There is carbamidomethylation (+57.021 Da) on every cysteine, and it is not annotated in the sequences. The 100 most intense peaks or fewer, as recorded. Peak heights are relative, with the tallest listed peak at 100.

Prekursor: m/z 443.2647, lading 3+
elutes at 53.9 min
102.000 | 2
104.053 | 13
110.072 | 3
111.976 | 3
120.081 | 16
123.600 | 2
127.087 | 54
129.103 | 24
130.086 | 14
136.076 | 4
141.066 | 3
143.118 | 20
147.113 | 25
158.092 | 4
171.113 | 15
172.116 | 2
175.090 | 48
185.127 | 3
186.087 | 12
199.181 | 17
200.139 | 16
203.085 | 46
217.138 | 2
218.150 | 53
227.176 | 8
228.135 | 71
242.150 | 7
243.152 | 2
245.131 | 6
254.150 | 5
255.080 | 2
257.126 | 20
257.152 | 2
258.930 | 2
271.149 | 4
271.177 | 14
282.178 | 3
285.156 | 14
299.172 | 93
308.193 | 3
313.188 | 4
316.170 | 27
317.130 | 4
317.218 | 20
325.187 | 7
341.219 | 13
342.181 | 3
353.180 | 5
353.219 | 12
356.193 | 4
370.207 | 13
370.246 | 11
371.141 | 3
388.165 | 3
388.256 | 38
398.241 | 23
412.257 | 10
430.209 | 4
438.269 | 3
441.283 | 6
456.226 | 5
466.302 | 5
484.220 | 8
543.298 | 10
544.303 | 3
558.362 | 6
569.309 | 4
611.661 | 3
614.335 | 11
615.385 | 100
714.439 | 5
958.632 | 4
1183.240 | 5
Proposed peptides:
1. AMLLNAVGGIAVAK [near certain]
Chemical formula: C59H106N16O16S; Monoisotopic mass: 1326.7693 Da; Precursor error: +2.2 ppm; Intensity explained: 76%; Backbone bonds with an ion: 10 of 13; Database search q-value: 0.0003; Stretches of unproven order: A1-M2, L4-N5, G9-I10
Peak identities: y1+ = 147.113 | y2+ = 218.150 | y3+ = 317.218 | y4+ = 388.256 | y6+ = 558.362 | y7+ = 615.385 | y7++ = 308.193 | b2+ = 203.085 | b3+ = 316.170 | b5+ = 543.298 | b6+ = 614.335 | y1-H2O+ = 129.103 | y1-NH3+ = 130.086 | y2-H2O+ = 200.139 | y4-H2O+ = 370.246 | a2+ = 175.090 | internal AV-CO = 143.118 | internal NA-CO = 158.092 | internal AV = 171.113 | internal IA = 185.127 | internal NA = 186.087 | internal LL-CO = 199.181 | internal ML-CO = 217.138 | internal LL = 227.176 | internal LN = 228.135 | internal GIA = 242.150 | internal ML = 245.131 | internal NAV = 285.156 | internal LNA = 299.172 | internal LLN = 341.219 | internal LNAV = 398.241 | internal LLNA = 412.257 | immonium M = 104.053 | internal AV isotope = 172.116 | internal GIA isotope = 243.152 | b5+ isotope = 544.303

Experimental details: The sample: organism: Treponema pedis; material: cell pellet. For digestion, trypsin was used. Acquisition was done on Q Exactive.